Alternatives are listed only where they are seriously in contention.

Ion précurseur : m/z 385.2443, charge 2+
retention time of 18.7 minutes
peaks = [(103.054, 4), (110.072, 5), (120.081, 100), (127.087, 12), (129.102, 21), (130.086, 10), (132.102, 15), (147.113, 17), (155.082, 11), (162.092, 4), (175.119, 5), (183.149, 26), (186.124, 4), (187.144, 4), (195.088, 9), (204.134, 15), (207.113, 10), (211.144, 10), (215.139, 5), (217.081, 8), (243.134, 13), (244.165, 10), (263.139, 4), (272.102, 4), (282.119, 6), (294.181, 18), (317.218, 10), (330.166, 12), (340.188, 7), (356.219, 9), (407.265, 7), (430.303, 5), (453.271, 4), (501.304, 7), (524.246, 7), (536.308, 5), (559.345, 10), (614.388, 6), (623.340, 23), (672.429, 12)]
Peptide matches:
1) PLELLGK: 0.99
Modified residues: none
Chemical formula: C36H64N8O10
Calculated monoisotopic mass: 768.4745 Da
Precursor mass error: -0.6 ppm
Bond coverage: 6 of 6
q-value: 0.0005
Protein: Elongation factor 1-gamma 1 (CAM1, P29547)
Residues: 257-263
Precursor neutral mass: 768.474 Da
Specificity: one end was not made by the enzyme
Order taken from the database: none
Annotation: 129.102 y1-H2O | 130.086 y1-NH3 | 147.113 y1 | 183.149 a2 | 186.124 y2-H2O | 204.134 y2 | 211.144 b2 | 317.218 y3 | 340.188 b3 | 356.219 internal-LEL | 430.303 y4 | 453.271 b4 | 559.345 y5 | 672.429 y6

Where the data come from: Species of origin: Saccharomyces cerevisiae. Experimental condition: material: affinity-purified protein complexes from cell lysate; medium: YPD rich medium; time: grown to OD600 1.0; extract: anti-FLAG or IgG bead affinity purification, on-bead trypsin digest. For digestion, trypsin was used. Tandem mass spectra were obtained on Q Exactive HF by means of HCD fragmentation.